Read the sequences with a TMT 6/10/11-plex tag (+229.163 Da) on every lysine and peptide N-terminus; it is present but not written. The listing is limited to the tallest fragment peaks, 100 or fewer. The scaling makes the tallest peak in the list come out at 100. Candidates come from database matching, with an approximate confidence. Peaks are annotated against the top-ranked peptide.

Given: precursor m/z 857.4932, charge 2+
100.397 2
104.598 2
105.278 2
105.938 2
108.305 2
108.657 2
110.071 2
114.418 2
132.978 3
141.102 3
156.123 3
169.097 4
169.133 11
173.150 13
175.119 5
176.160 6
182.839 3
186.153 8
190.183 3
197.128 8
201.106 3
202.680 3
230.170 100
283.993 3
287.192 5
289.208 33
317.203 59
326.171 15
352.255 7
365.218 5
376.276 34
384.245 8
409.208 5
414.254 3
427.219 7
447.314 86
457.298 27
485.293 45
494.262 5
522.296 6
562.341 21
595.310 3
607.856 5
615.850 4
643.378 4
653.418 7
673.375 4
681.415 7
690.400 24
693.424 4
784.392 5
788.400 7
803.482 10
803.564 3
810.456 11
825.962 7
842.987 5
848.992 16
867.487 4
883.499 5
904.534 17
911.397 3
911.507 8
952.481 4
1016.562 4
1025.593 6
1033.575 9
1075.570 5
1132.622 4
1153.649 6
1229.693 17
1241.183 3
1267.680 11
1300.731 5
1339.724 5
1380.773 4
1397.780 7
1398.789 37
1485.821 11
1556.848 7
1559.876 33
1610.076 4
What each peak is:
- 141.102: int. PA-CO
- 169.097: int. PA
- 169.133: int. PV-CO
- 197.128: int. PV
- 230.170: cleaved tag
- 289.208: a1
- 317.203: b1
- 326.171: int. PVE
- 365.218: int. PAPV
- 376.276: y1
- 414.254: b2
- 427.219: int. PVET
- 447.314: y2
- 457.298: a3
- 485.293: b3
- 494.262: int. PAPVE
- 562.341: y3
- 595.310: int. PAPVET
- 653.418: a5
- 673.375: y4-NH3
- 681.415: b5
- 690.400: y4
- 803.482: y5
- 810.456: b6
- 904.534: y6
- 911.507: b7
- 1033.575: y7
- 1229.693: y9
- 1267.680: b10
- 1300.731: y10
- 1380.773: y11-NH3
- 1397.780: y11
Call: SPAPVETLQDAK (secure)
Mods: only the fixed ones | Elemental formula: C70[13C]8H130N16[15N]2O24 | Calculated mass: 1712.9714 Da | Error: +0.2 ppm | Explained intensity: 67% | Bond coverage: 10 of 11 | Neutral mass: 1712.972 Da | Order taken from the database: P4-V5

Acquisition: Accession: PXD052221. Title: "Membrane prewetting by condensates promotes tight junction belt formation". The sample was taken from Canis lupus familiaris. The digestion used trypsin. The mass spectrometer used for acquisition was Orbitrap Fusion Lumos.